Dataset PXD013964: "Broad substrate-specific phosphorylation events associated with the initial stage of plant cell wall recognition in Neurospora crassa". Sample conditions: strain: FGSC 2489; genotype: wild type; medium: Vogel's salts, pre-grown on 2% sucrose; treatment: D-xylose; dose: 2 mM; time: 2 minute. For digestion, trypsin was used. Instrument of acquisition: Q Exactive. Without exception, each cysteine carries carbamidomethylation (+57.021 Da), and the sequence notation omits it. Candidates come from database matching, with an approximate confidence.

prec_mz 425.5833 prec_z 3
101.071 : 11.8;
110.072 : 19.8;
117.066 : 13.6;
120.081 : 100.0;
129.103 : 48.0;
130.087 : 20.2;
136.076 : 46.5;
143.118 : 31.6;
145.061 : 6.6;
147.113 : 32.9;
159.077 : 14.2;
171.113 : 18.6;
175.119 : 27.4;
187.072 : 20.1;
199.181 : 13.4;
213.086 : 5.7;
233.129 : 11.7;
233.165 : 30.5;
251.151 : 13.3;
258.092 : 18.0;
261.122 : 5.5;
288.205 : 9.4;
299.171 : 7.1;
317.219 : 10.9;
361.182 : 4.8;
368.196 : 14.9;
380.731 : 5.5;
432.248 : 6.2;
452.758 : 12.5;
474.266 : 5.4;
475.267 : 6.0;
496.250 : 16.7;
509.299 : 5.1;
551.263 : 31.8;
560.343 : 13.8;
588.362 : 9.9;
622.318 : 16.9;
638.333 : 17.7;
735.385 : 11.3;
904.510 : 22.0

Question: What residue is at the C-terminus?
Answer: Lysine, K.

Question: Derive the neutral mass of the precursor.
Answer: 1273.728 Da, the result of (m/z minus 1.00728) times 3.

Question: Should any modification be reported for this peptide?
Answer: No, none to report.

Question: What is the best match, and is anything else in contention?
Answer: SGIIGSSIKDGIK
Confidence: 99%

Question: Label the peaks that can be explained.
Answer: [(117.07, "a2"), (129.10, "y1-H2O"), (130.09, "y1-NH3"), (145.06, "b2"), (147.11, "y1"), (317.22, "y3"), (380.73, "y7 2+"), (432.25, "y4"), (452.76, "y9 2+"), (509.30, "y10 2+"), (560.34, "y5"), (904.51, "y9")]

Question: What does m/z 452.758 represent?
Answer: The ion y9 2+ gives the peak at m/z 452.758; it corresponds to the last 9 residues (GSSIKDGIK), charge 2+.